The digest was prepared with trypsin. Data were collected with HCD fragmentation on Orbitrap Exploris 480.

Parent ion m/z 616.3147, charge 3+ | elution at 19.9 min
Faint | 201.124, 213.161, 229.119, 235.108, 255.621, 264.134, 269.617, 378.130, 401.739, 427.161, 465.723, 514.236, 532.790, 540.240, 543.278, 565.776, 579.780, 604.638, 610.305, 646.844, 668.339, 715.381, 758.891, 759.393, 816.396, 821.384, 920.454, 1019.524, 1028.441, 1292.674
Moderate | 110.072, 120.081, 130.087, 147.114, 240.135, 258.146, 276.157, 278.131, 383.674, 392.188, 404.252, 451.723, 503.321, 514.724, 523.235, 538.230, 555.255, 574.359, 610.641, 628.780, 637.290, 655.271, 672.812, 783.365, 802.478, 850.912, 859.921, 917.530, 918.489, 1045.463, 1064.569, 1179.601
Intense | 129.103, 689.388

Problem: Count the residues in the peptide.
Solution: Number of residues: 16.

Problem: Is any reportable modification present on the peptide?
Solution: Negative.

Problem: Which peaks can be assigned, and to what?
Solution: 147.114: y1 +K; 276.157: y2 +E; 404.252: y3 +K; 503.321: y4 +V; 574.359: y5 +A; 689.388: y6 +D; 802.478: y7 +L; 401.739: y7²⁺; 1064.569: y9 +FD; 532.790: y9²⁺; 1179.601: y10 +D; 1292.674: y11 +L; 646.844: y11²⁺; 715.381: y12²⁺ +H; 758.891: y13²⁺ +S; 859.921: y15²⁺ +SD; 555.255: b5; 278.131: b5²⁺; 668.339: b6 +L; 783.365: b7 +D; 392.188: b7²⁺; 465.723: b8²⁺ +F; 1045.463: b9 +D; 523.235: b9²⁺; 579.780: b10²⁺ +L; 637.290: b11²⁺ +D; 672.812: b12²⁺ +A; 850.912: b15²⁺ +VKE; 129.103: y1-H2O; 130.087: y1-NH3; 258.146: y2-H2O; 538.230: b5-NH3; 269.617: b5-NH3²⁺; 383.674: b7-NH3²⁺; 1028.441: b9-NH3; 514.724: b9-NH3²⁺; 628.780: b11-NH3²⁺; 610.305: precursor-H2O³⁺; 610.641: precursor-NH3³⁺; 201.124: internal LD-CO; 229.119: internal LD; 378.130: internal DFD; 427.161: internal SDSH; 110.072: immonium H; 120.081: immonium F; 759.393: y13²⁺ 13C

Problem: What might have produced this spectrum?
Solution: KSDSHLDFDLDAVKEK
Confidence: 99%
Could also be: -